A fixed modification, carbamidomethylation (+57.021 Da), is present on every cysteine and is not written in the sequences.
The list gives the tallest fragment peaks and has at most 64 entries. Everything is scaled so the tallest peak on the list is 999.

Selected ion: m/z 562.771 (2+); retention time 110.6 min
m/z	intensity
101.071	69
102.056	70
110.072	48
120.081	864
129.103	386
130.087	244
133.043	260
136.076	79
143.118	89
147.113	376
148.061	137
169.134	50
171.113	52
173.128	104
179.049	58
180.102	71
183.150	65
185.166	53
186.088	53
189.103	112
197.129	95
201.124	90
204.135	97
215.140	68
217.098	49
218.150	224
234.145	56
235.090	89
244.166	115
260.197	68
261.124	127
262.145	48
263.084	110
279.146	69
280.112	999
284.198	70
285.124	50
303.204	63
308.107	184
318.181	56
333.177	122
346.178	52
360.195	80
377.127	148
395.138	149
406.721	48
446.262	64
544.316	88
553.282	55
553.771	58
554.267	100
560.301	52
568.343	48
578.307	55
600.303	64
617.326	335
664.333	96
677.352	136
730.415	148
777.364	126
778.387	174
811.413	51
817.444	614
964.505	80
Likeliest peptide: CFSLGNLDAK
Estimated confidence: confident
PTMs: only the fixed ones | Chemical formula: C48H77N13O16S | Explained intensity: 64% | Backbone bonds with an ion: 9 of 9 | Protein match: GDP-mannose 4,6 dehydratase (GMDS, O60547) | Location: 237-246 | Order taken from the database: none
Ions assigned: 280.112 a2, 120.081 imm. F, 817.444 y8, 129.103 y1-H2O, 147.113 y1, 617.326 y6, 133.043 a1, 130.087 y1-NH3, 218.150 y2, 308.107 b2, 395.138 b3, 377.127 b3-H2O, 730.415 y7, 333.177 y3, 554.267 prec-NH3 2+, 201.124 y2-NH3, 143.118 internal-LG-CO, 964.505 y9, 600.303 y6-NH3, 446.262 y4, 553.771 prec-H2O 2+, 171.113 internal-LG, 560.301 y5

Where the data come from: Origin (species): Homo sapiens. Conditions of this sample: method: Q Exactive, LC-MS/MS. How were the ions fragmented? By HCD.